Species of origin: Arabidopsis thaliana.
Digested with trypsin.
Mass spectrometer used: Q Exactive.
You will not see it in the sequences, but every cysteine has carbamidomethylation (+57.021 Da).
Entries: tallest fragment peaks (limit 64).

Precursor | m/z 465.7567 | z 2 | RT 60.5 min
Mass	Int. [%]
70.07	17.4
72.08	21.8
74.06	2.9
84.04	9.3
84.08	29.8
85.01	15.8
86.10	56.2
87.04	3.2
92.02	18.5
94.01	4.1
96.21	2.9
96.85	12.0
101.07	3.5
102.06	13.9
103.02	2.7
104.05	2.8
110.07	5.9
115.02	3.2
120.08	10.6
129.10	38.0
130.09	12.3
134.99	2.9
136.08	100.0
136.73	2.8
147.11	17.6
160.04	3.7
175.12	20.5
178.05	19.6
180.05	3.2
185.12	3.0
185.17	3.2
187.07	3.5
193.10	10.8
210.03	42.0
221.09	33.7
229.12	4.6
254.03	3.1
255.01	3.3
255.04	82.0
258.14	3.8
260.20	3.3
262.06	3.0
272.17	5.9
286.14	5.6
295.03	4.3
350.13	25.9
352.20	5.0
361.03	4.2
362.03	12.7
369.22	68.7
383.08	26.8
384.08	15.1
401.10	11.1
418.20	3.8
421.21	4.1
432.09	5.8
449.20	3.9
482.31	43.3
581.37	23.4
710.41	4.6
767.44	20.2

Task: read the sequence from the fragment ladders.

Neutral precursor mass: 929.499 Da, from m/z 465.7567 at charge 2+.

The y ions, taken from the C-terminus, build up from water plus a proton (19.018):
y1 175.12: +156.10 = R
y2 272.17: +97.05 = P
y3 369.22: +97.05 = P
y4 482.31: +113.09 = L/I
y5 581.37: +99.06 = V
y6 710.41: +129.04 = E
y7 767.44: +57.03 = G
Going from the last y ion to the whole peptide (MH+): 163.07 = Y

b series read N-terminus first; origin at a proton (1.007):
b2 221.09: +220.08 = possibly G + Y
b3 350.13: +129.04 = E
b4 449.20: +99.07 = V

The peptide that matches is YGEVLPPR, with a calculated mass of 929.497 Da. These steps cannot tell L from I.

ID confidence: 99%
Fragment ions: 136.08: immonium Y; 369.22: y3; 86.10: immonium L/I; 482.31: y4; 221.09: b2; 350.13: b3; 581.37: y5; 72.08: immonium V; 175.12: y1; 767.44: y7; 70.07: immonium P; 102.06: immonium E; 193.10: a2; 84.04: immonium E-H2O; 272.17: y2; 286.14: internal-GEV; 352.20: y3-NH3; 710.41: y6; 229.12: internal-EV; 421.21: a4; 449.20: b4; 187.07: internal-GE